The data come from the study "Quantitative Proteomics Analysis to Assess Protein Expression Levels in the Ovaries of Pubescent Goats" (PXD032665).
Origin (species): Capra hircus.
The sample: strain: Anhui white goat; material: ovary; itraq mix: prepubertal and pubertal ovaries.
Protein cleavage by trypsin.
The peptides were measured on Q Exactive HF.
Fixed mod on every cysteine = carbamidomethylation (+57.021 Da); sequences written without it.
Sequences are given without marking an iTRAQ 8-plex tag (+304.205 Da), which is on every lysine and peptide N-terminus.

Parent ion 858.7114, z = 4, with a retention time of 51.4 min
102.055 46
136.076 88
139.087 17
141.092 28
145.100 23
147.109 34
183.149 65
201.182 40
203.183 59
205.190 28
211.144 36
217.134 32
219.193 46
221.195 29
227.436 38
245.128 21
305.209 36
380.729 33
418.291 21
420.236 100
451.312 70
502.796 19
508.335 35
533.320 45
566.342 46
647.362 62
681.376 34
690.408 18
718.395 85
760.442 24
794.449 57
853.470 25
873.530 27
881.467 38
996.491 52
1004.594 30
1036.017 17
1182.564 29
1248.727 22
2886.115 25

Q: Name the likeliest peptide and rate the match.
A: DINAYN(deam)GEEPTEKLPFPIIDDK (99%)

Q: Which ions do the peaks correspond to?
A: b1 (420.236) | imm(Y) (136.076) | b4 (718.395) | y1 (451.312) | LP-CO internal (183.149) | b3 (647.362) | y4 (794.449) | b6 (996.491) | y2 (566.342) | imm(E) (102.055) | b2 (533.320) | b5 (881.467) | tag ion (305.209) | LP internal (211.144) | y3 (681.376) | PF-CO internal (217.134) | y6 (1004.594) | b8 (1182.564) | PTEKL internal (873.530) | a5 (853.470) | PTEK internal (760.442) | y8 (1248.727) | PF internal (245.128) | y6^2 (502.796) | a4 (690.408) | b13^2 (1036.017)

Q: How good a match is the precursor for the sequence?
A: m/z calculated: 858.7142. Resulting error: -3.2 ppm.

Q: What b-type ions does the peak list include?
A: b1, b2, b3, b4, b5, b6, b8 and b13.

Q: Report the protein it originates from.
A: Thioredoxin domain-containing protein (A0A8C2R650), residues 210 to 231; the same sequence is also encoded elsewhere (other genes: 4).

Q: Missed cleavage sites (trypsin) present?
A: Missed after K13; count 1.